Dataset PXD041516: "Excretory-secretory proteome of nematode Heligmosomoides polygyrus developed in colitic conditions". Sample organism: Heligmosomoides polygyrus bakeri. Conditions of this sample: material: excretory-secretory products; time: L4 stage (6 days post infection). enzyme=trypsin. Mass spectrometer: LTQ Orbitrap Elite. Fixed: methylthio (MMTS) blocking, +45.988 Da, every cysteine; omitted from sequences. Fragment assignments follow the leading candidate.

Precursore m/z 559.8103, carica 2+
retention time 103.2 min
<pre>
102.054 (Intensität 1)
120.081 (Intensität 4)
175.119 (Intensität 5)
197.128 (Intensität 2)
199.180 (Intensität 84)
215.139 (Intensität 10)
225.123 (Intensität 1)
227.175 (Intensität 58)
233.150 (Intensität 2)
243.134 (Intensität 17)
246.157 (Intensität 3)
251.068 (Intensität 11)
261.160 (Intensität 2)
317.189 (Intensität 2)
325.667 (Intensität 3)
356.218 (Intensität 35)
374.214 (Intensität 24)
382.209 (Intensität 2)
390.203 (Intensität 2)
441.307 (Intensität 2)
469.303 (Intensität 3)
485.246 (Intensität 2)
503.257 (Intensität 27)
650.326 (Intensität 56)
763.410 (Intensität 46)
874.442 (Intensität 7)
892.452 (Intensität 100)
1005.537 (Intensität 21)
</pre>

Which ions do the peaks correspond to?
- y1, 175.119
- y2, 246.157
- y4, 374.214
- y5, 503.257
- y6, 650.326
- y6^2, 325.667
- y7, 763.410
- y7^2, 382.209
- y8, 892.452
- y9, 1005.537
- b2, 227.175
- b3, 356.218
- b4, 469.303
- y5-18, 485.246
- y8-18, 874.442
- a2, 199.180
- a4, 441.307
- internal-LE-28, 215.139
- internal-LE-18, 225.123
- internal-LE, 243.134
- internal-LF, 261.160
- internal-ELF, 390.203
- Imm-E, 102.054
- Imm-F, 120.081

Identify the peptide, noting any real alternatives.
ILELFEGAAR
Conf.: 0.90

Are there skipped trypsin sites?
Zero.

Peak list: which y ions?
y1, y2, y4, y5, y6, y7, y8 and y9.